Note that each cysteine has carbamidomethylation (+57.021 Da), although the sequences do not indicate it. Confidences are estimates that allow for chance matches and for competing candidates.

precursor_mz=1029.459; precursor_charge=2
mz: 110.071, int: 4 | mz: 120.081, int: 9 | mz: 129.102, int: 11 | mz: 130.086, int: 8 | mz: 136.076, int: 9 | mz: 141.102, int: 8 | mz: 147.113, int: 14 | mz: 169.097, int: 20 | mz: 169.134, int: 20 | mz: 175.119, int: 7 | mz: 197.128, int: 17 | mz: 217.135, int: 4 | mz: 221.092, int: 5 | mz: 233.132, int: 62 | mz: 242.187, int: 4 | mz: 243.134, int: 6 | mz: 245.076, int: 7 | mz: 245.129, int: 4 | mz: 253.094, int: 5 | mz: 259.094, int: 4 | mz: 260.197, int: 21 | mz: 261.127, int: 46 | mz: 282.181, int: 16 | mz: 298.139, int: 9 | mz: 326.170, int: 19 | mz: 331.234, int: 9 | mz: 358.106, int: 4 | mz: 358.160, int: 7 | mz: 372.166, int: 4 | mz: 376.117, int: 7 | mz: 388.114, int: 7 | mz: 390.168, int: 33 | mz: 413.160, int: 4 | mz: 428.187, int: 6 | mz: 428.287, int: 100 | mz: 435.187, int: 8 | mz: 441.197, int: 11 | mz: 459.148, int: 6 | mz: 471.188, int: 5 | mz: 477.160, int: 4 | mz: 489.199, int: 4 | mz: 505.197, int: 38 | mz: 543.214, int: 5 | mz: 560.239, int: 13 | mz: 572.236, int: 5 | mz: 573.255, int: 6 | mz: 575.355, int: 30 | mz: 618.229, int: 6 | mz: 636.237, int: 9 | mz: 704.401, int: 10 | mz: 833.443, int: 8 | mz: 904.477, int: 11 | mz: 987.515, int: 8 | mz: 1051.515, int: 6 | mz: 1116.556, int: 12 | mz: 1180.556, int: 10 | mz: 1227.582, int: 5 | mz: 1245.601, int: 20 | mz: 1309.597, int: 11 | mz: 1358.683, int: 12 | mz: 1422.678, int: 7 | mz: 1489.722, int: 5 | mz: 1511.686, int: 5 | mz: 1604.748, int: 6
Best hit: M[+15.9949]LEDMLEEM[+15.9949]AEEFPALK (0.99)
Monoisotopic mass: 2056.9043 Da; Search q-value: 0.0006; Order not shown by the fragments: M1-L2
Explained peaks:
y4+: 428.287
a2+: 233.132
b2+: 261.127
b4+: 505.197
b3+: 390.168
y5+: 575.355
y2+: 260.197
y11-CH4SO+: 1245.601
internal-PA: 169.097
b3-CH4SO+: 326.170
b2-CH4SO+: 197.128
internal-PAL: 282.181
y1+: 147.113
y10-CH4SO+: 1116.556
y12-CH4SO+: 1358.683
y11+: 1309.597
y1-H2O+: 129.102
b4-CH4SO+: 441.197
y8+: 904.477
y6+: 704.401
y10+: 1180.556
imm F: 120.081
y3+: 331.234
b5+: 636.237
y7+: 833.443
y9-CH4SO+: 987.515
internal-PA-CO: 141.102
y1-NH3+: 130.086
internal-ED: 245.076
y12+: 1422.678
internal-LED: 358.160
internal-EDM: 376.117
y9+: 1051.515
b5-H2O+: 618.229
y14-CH4SO+: 1604.748
internal-LE: 243.134
b5-CH4SO+: 572.236
y13-CH4SO+: 1489.722
internal-EE: 259.094
y2-H2O+: 242.187
internal-FP-CO: 217.135
internal-FP: 245.129
internal-LEDM: 489.199
internal-EDM-H2O: 358.106

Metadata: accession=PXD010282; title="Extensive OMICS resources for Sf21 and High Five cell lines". Organisms in this study: Spodoptera frugiperda and Trichoplusia ni. Conditions of this sample: strain: Sf21; material: cells; extract: tryptic peptides, high pH reversed-phase prefractionated; method: MaxQuant Andromeda peak list, HCD FTMS. The digestion used trypsin. Where isotope peaks gave a fragment's charge, it was converted to its singly charged m/z.